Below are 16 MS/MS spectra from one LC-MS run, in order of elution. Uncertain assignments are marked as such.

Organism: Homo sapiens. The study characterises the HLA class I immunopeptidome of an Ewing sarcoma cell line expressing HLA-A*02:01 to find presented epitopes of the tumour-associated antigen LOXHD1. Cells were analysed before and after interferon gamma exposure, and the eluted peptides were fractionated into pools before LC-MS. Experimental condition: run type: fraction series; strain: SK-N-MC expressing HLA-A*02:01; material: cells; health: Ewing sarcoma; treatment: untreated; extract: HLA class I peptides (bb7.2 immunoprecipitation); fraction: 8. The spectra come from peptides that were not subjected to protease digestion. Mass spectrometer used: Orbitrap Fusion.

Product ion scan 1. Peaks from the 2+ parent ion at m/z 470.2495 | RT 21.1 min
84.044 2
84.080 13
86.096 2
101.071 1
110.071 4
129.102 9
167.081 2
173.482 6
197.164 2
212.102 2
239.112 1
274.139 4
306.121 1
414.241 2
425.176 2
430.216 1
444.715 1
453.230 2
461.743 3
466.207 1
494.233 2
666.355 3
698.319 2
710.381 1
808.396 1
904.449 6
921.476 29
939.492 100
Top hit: KIGEHTPSA
Chance of being right: 0.40
Next best: something else (confidence 0.60)
Peak assignments:
- 274.139: y3
- 698.319: y7
- 666.355: b6
- 494.233: y5-H2O
- 461.743: p-NH3^2
- 939.492: p
- 84.044: immonium E-H2O
- 84.080: immonium K-NH3
- 86.096: immonium L/I
- 110.071: immonium H

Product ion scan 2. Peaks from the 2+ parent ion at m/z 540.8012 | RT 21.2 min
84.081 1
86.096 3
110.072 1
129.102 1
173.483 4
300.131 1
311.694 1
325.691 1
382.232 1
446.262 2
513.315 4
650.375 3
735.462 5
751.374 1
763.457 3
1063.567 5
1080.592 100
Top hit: RIKDHIQNG
Chance of being right: 0.90
Calculated monoisotopic mass: 1079.5836 Da; Mass error: +3.9 ppm; Order taken from the database: R1-D4, N8-G9
Peak assignments:
- 513.315: b4
- 650.375: b5
- 325.691: b5^2
- 763.457: b6
- 382.232: b6^2
- 446.262: b7^2
- 300.131: y3-H2O
- 735.462: a6
- 1080.592: p
- 84.081: immonium K-NH3
- 86.096: immonium L/I
- 110.072: immonium H

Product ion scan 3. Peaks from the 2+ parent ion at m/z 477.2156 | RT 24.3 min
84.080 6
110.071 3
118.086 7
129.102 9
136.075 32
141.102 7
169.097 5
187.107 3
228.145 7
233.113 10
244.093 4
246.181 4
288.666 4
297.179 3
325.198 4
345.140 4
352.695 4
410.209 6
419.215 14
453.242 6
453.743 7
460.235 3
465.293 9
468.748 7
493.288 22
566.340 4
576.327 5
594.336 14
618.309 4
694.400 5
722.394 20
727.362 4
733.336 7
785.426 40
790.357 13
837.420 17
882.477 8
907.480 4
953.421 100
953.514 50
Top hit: YGDGEGEKV
Chance of being right: 0.90
Calculated monoisotopic mass: 952.4138 Da; Mass error: +3.0 ppm; Order taken from the database: G4-E7
Peak assignments:
- 118.086: y1
- 246.181: y2
- 618.309: y6
- 733.336: y7
- 790.357: y8
- 953.421: p
- 84.080: immonium K-NH3
- 136.075: immonium Y
Likely co-fragmented peptide: RAPPATQDV, 2+, precursor 477.76. Ions: b2 228.145, y2 233.113, b3 325.198, b5 493.288, b6 594.336, b7 722.394, y7 727.362, b8 837.420

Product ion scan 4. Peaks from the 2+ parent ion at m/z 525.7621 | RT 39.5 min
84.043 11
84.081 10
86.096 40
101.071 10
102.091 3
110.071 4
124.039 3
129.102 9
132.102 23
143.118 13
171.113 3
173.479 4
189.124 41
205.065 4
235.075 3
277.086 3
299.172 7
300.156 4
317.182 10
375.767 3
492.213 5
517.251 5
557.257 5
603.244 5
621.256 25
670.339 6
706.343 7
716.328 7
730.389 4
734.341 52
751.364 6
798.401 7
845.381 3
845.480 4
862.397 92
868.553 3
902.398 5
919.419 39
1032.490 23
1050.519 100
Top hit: KSM(+15.99)EEIQGL
Chance of being right: 0.98
Calculated monoisotopic mass: 1049.5063 Da; Mass error: +3.2 ppm; Order taken from the database: K1-E4
Peak assignments:
- 132.102: y1
- 189.124: y2
- 317.182: y3
- 492.213: b4
- 621.256: b5
- 734.341: b6
- 862.397: b7
- 919.419: b8
- 171.113: y2-H2O
- 299.172: y3-H2O
- 300.156: y3-NH3
- 670.339: y6-H2O
- 557.257: b5-CH4SO
- 603.244: b5-H2O
- 716.328: b6-H2O
- 798.401: b7-CH4SO
- 902.398: b8-NH3
- 706.343: a6
- 517.251: p-NH3^2
- 1050.519: p
- 235.075: internal SM(+15.99)
- 277.086: internal M(+15.99)E
- 84.043: immonium E-H2O
- 84.081: immonium K-NH3
- 86.096: immonium L/I
- 101.071: immonium Q

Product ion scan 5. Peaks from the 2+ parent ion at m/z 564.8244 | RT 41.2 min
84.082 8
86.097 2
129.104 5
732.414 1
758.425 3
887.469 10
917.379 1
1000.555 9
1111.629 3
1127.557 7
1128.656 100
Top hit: KLENNLREL
Chance of being right: 0.80
Next best: KLENSTAPIR (confidence 0.10)
The evidence is split between these peptides.
Peak assignments for the leading candidate:
- 758.425: y6
- 887.469: y7
- 1000.555: y8
- 84.082: immonium K-NH3
- 86.097: immonium L/I

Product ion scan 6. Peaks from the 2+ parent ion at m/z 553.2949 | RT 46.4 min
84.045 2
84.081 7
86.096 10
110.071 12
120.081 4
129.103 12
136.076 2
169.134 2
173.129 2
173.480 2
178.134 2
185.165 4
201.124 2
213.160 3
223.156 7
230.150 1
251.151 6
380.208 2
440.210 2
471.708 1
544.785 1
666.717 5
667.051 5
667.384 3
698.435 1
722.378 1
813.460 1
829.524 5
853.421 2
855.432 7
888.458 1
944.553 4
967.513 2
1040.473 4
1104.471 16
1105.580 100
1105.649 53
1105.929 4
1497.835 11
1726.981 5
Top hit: none found

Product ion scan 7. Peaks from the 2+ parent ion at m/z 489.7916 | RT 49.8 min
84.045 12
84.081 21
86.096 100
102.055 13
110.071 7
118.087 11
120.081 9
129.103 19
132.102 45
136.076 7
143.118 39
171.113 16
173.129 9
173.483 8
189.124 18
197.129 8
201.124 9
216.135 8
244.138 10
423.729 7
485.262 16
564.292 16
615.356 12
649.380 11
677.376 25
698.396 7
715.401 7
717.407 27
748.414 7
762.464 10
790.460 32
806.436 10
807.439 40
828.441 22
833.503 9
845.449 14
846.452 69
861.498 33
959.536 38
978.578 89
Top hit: IQGHQIIAV
Chance of being right: 0.80
Next best: something else (confidence 0.20)
Peak assignments:
- 118.087: y1
- 189.124: y2
- 564.292: b5
- 677.376: b6
- 790.460: b7
- 861.498: b8
- 171.113: y2-H2O
- 649.380: a6
- 762.464: a7
- 833.503: a8
- 978.578: p
- 84.045: immonium Q-NH3
- 86.096: immonium L/I
- 110.071: immonium H

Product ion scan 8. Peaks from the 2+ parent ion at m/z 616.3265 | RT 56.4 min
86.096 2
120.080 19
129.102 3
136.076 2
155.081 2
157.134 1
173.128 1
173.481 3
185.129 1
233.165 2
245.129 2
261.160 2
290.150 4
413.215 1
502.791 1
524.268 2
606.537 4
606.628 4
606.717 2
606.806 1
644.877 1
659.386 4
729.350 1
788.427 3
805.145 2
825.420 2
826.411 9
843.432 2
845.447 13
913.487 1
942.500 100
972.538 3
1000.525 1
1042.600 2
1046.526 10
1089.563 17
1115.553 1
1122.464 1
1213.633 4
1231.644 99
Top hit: AAFPGEARISNV
Chance of being right: 0.99
Calculated monoisotopic mass: 1230.6357 Da; Mass error: +2.2 ppm; Order taken from the database: A7-I9, N11-V12
Peak assignments:
- 659.386: y6
- 788.427: y7
- 845.447: y8
- 942.500: y9
- 1089.563: y10
- 290.150: b3
- 913.487: b9
- 1000.525: b10
- 1231.644: p
- 155.081: internal PG
- 245.129: internal FP
- 86.096: immonium L/I
- 120.080: immonium F

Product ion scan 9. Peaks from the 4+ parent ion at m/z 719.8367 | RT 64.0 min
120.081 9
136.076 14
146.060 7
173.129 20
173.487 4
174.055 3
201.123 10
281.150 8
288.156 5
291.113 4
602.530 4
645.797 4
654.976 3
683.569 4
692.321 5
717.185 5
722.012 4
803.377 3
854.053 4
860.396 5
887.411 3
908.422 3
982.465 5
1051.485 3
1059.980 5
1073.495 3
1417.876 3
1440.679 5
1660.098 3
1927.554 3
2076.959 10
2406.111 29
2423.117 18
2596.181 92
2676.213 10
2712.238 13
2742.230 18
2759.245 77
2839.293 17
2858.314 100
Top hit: unassigned

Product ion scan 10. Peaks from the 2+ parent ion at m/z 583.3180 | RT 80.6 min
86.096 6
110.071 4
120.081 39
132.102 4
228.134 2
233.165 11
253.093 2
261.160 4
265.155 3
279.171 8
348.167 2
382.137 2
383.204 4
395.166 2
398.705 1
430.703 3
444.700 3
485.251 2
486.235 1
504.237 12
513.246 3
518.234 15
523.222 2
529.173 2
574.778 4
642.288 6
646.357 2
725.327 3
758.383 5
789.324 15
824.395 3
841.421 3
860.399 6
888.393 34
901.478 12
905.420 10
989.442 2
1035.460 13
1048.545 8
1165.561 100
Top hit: KAFLADPSAFV
Chance of being right: 0.40
Next best: something else (confidence 0.60)
Peak assignments:
- 265.155: y2
- 646.357: b6
- 901.478: b9
- 1048.545: b10
- 86.096: immonium L/I
- 120.081: immonium F
Likely co-fragmented peptide: FLM(+15.99)DFIHQV, 2+, precursor 583.29. Ions: b2 261.160, y3 383.204, b4 523.222, y6 758.383, y7 905.420

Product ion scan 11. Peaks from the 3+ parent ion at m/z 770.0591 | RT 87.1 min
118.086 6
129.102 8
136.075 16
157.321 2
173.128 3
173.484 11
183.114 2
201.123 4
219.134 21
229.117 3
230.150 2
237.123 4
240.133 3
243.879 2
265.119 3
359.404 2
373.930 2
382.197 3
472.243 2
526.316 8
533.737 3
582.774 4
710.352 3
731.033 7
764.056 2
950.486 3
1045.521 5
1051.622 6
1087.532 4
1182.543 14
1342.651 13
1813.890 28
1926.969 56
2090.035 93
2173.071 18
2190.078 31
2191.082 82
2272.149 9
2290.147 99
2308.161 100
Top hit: unidentified

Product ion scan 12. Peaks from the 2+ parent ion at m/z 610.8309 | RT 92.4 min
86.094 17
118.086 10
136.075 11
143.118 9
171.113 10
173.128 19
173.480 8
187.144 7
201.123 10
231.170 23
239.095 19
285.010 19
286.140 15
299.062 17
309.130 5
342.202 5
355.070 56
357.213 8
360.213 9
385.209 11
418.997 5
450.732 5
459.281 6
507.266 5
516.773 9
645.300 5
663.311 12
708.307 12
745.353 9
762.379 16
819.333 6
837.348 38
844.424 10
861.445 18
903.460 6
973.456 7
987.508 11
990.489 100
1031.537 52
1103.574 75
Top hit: SLYGGNAVVELV
Chance of being right: 0.99
Calculated monoisotopic mass: 1219.6449 Da; Mass error: +2.0 ppm; Order taken from the database: S1-L2, Y3-A7
Peak assignments:
- 118.086: y1
- 231.170: y2
- 360.213: y3
- 459.281: y4
- 201.123: b2
- 663.311: b7
- 762.379: b8
- 861.445: b9
- 990.489: b10
- 1103.574: b11
- 342.202: y3-H2O
- 645.300: b7-H2O
- 745.353: b8-NH3
- 844.424: b9-NH3
- 973.456: b10-NH3
- 173.128: a2
- 143.118: internal AV-CO
- 171.113: internal AV
- 136.075: immonium Y

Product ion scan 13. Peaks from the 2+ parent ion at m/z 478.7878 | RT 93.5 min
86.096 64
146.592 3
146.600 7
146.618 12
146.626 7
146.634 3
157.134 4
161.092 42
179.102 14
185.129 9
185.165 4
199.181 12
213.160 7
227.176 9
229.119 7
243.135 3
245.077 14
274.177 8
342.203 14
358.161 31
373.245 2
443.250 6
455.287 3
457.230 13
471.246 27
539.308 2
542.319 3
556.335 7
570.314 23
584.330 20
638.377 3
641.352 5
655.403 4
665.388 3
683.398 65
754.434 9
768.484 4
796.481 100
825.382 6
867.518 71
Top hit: LVDIELIAA
Chance of being right: 0.55
Next best: DLELLLGIA (confidence 0.35)
The evidence is split between these peptides.
Peak assignments for the leading candidate:
- 161.092: y2
- 274.177: y3
- 213.160: b2
- 570.314: b5
- 683.398: b6
- 796.481: b7
- 867.518: b8
- 665.388: b6-H2O
- 185.165: a2
- 542.319: a5
- 655.403: a6
- 768.484: a7
- 157.134: internal IA-CO
- 185.129: internal IA
- 199.181: internal LI-CO
- 227.176: internal LI
- 229.119: internal DI
- 243.135: internal IE
- 358.161: internal DIE
- 457.230: internal VDIE
- 471.246: internal DIEL
- 86.096: immonium L/I

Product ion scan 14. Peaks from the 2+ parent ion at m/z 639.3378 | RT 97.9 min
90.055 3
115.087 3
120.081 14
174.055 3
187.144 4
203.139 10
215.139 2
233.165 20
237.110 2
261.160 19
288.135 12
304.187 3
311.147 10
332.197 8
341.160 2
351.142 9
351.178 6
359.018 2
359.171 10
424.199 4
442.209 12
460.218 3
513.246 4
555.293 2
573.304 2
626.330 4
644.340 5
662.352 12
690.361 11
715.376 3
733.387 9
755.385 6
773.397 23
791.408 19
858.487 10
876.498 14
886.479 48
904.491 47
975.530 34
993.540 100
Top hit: unidentified

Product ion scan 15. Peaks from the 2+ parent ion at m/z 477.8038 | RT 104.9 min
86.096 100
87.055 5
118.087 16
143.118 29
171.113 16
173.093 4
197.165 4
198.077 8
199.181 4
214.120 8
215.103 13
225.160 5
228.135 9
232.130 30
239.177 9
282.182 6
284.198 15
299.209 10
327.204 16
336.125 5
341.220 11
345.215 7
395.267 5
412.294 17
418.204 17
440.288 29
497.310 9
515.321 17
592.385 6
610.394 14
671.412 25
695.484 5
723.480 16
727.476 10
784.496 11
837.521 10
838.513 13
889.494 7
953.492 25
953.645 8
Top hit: not identified

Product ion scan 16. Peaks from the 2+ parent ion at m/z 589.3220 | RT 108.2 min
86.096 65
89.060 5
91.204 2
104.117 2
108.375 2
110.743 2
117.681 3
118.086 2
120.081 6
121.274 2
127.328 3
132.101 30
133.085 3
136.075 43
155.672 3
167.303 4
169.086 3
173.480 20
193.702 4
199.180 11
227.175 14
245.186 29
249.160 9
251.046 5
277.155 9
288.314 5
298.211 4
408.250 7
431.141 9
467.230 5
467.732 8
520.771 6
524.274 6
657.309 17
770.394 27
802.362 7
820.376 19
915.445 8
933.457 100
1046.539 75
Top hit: LLAEDDIYLL
Chance of being right: 0.98
Calculated monoisotopic mass: 1176.6278 Da; Mass error: +1.4 ppm; Order taken from the database: E4-D6
Peak assignments:
- 132.101: y1
- 245.186: y2
- 408.250: y3
- 227.175: b2
- 298.211: b3
- 657.309: b6
- 770.394: b7
- 933.457: b8
- 1046.539: b9
- 524.274: b5-H2O
- 915.445: b8-H2O
- 199.180: a2
- 249.160: internal IY-CO
- 277.155: internal IY
- 431.141: internal AEDD
- 86.096: immonium L/I
- 136.075: immonium Y